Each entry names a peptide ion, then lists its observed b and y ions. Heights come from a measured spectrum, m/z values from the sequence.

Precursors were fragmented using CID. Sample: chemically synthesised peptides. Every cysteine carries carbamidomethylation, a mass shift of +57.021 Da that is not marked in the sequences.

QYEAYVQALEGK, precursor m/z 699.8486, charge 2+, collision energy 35
292.129 <7> "b2"
333.177 <29> "y3"
421.172 <7> "b3"
446.261 <21> "y4"
517.298 <43> "y5"
645.357 <86> "y6"
655.272 <7> "b5"
744.425 <100> "y7"
754.341 <7> "b6"
907.488 <79> "y8"
978.525 <36> "y9"
1066.520 <7> "b9"
1107.568 <36> "y10"
1195.563 <7> "b10"

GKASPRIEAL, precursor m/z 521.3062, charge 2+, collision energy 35
186.124 <21> "b2"
203.139 <4> "y2"
257.161 <7> "b3"
299.177 <1> "b6(2+)"
344.193 <11> "b4"
420.240 <18> "b8(2+)"
441.246 <5> "b5"
445.266 <2> "y4"
455.759 <37> "b9(2+)"
492.795 <4> "y9(2+)"
597.347 <2> "b6"
601.367 <1> "y5"
698.420 <50> "y6"
710.431 <4> "b7"
785.452 <52> "y7"
839.473 <10> "b8"
856.489 <100> "y8"
910.510 <5> "b9"

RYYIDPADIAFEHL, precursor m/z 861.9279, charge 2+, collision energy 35
269.161 <5> "y2"
398.203 <3> "y3"
497.735 <1> "b8(2+)"
545.272 <7> "y4"
554.277 <3> "b9(2+)"
589.796 <5> "b10(2+)"
596.319 <5> "b4"
616.309 <10> "y5"
663.330 <2> "b11(2+)"
711.346 <100> "b5"
727.851 <3> "b12(2+)"
729.393 <20> "y6"
783.877 <1> "y13(2+)"
796.381 <53> "b13(2+)"
808.399 <3> "b6"
844.420 <15> "y7"
879.436 <2> "b7"
994.463 <42> "b8"
1012.510 <65> "y9"
1107.547 <12> "b9"
1127.537 <4> "y10"
1178.584 <16> "b10"
1325.652 <13> "b11"
1454.695 <37> "b12"

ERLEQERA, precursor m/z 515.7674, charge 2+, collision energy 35
246.156 <18> "y2"
252.132 <2> "y4(2+)"
286.151 <9> "b2"
375.199 <4> "y3"
399.235 <4> "b3"
451.246 <75> "y7(2+)"
471.244 <100> "b7(2+)"
503.257 <26> "y4"
528.278 <16> "b4"
632.300 <9> "y5"
656.336 <6> "b5"
745.384 <13> "y6"
785.379 <17> "b6"